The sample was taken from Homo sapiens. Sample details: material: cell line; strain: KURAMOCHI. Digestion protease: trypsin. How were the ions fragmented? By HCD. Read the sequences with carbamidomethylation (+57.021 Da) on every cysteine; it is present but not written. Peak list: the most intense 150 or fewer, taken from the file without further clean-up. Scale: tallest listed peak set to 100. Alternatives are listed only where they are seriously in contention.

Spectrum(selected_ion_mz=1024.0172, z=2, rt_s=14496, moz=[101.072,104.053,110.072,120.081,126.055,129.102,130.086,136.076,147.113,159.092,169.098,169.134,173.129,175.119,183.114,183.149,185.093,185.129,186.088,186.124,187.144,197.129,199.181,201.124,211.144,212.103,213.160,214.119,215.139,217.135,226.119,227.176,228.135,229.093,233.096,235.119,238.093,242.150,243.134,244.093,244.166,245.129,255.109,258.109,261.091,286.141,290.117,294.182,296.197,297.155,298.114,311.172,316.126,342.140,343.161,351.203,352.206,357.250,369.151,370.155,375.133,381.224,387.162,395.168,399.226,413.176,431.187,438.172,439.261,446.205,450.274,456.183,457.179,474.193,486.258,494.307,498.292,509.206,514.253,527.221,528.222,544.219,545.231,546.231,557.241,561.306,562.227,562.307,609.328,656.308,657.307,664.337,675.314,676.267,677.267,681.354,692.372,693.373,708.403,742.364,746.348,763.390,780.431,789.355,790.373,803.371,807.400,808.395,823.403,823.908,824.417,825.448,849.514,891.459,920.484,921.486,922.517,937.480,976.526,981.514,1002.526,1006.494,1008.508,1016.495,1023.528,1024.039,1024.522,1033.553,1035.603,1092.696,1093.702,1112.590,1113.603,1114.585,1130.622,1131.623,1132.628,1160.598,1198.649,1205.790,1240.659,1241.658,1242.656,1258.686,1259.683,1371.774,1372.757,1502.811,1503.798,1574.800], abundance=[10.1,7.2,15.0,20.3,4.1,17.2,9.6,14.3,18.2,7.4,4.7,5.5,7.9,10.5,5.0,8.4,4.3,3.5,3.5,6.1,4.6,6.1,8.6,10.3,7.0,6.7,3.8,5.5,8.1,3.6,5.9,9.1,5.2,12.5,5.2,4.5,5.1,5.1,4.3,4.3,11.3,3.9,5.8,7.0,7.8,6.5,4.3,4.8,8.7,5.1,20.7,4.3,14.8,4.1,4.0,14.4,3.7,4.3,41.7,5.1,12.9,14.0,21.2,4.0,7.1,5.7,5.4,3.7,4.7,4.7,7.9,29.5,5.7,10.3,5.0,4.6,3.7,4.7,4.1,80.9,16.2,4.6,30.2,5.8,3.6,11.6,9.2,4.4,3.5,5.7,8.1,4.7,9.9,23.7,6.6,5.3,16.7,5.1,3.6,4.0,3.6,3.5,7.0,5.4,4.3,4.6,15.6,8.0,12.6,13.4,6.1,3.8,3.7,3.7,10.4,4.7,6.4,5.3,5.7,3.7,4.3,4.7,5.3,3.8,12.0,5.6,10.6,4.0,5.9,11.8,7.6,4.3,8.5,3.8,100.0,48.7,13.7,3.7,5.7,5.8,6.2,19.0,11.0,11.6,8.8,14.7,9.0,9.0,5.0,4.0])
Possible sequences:
- [Carbamyl]-AGGSASAMLQPLLDNQVGFK [very high]
Bonds covered: 15 of 19; Protein match: Proteasome subunit beta type-1 (PSMB1, P20618); Protein's organism: Homo sapiens; Precursor neutral mass: 2046.020 Da
Peaks accounted for:
  101.072 immonium Q
  104.053 immonium M
  120.081 immonium F
  129.102 y(1)-H2O+
  130.086 y(1)-NH3+
  147.113 y(1)+
  183.149 int(PL-CO)
  199.181 int(LL-CO)
  211.144 int(PL)
  226.119 int(QP)
  227.176 int(LL)
  228.135 int(QV)
  229.093 b(3)+
  242.150 int(LQ)
  290.117 int(SAM)
  294.182 y(2)+
  298.114 b(4)-H2O+
  316.126 b(4)+
  343.161 int(LDN)
  351.203 y(3)+
  352.206 y(3)+ isotope
  369.151 b(5)-H2O+
  370.155 b(5)-H2O+ isotope
  387.162 b(5)+
  450.274 y(4)+
  456.183 b(6)-H2O+
  474.193 b(6)+
  527.221 b(7)-H2O+
  528.222 b(7)-H2O+ isotope
  545.231 b(7)+
  546.231 b(7)+ isotope
  561.306 y(5)-NH3+
  562.307 y(5)-NH3+ isotope
  676.267 b(8)+
  677.267 b(8)+ isotope
  681.354 int(PLLDNQ)
  692.372 y(6)+
  693.373 y(6)+ isotope
  789.355 b(9)+
  790.373 y(7)-NH3+
  807.400 y(7)+
  920.484 y(8)+
  921.486 y(8)+ isotope
  1113.603 y(10)-NH3+
  1130.622 y(10)+
  1131.623 y(10)+ isotope
  1132.628 y(10)+ 2nd isotope
  1241.658 y(11)-NH3+
  1242.656 y(11)-NH3+ isotope
  1258.686 y(11)+
  1259.683 y(11)+ isotope
  1371.774 y(12)+
  1502.811 y(13)+